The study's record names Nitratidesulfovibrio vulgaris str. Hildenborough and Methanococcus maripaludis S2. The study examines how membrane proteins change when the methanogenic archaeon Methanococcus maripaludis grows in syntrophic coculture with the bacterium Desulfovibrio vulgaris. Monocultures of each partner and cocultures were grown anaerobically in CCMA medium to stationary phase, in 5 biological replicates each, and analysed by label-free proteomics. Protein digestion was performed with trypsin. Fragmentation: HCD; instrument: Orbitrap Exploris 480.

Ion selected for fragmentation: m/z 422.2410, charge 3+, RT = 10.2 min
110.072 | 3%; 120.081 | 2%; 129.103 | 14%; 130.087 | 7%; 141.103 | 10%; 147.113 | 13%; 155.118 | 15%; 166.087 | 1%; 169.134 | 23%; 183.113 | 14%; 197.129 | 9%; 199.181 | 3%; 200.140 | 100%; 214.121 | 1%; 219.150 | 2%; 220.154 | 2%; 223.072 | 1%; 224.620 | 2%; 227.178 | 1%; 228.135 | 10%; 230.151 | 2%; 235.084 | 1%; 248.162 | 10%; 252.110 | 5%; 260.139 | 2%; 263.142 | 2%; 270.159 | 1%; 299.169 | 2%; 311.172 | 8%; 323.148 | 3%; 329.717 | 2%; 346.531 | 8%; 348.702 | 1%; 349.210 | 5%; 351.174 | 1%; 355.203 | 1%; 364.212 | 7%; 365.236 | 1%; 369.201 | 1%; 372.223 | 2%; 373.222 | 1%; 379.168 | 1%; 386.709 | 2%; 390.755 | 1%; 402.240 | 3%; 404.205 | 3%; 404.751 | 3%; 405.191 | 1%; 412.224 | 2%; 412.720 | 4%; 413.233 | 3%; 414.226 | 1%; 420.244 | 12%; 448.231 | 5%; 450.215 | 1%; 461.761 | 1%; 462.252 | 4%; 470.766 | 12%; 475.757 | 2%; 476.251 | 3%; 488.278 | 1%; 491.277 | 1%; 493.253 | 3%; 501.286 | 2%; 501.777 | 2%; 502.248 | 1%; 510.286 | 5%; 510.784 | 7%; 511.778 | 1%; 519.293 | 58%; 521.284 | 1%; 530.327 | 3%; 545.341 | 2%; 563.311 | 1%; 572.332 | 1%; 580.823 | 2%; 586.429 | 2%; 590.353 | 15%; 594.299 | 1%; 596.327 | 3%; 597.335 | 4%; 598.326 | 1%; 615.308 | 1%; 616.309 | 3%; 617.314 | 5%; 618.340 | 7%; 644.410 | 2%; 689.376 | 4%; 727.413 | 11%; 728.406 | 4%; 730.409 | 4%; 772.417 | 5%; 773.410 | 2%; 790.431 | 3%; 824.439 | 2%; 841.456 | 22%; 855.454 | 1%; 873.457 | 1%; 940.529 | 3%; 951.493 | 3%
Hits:
- NIPVNHAVATTK (high)
Mods: none
Precursor mass error: +6.0 ppm
Bonds covered: 9 of 11
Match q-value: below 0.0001
Precursor neutral mass: 1263.701 Da
Order not shown by the fragments: N1-I2, A7-V8
Labelled peaks: 147.113 = y1, 248.162 = y2, 349.210 = y3, 420.244 = y4, 590.353 = y6, 727.413 = y7, 364.212 = y7(2+), 841.456 = y8, 940.529 = y9, 470.766 = y9(2+), 519.293 = y10(2+), 346.531 = y10(3+), 228.135 = b2, 129.103 = y1-H2O, 130.087 = y1-NH3, 230.151 = y2-H2O, 402.240 = y4-H2O, 355.203 = y7-H2O(2+), 412.224 = y8-H2O(2+), 412.720 = y8-NH3(2+), 461.761 = y9-H2O(2+), 462.252 = y9-NH3(2+), 510.286 = y10-H2O(2+), 510.784 = y10-NH3(2+), 200.140 = a2, 169.134 = internal PV-CO, 197.129 = internal PV, 214.121 = internal VN, 252.110 = internal NH, 311.172 = internal PVN, 323.148 = internal NHA, 448.231 = internal PVNH, 618.340 = internal PVNHAV, 110.072 = immonium H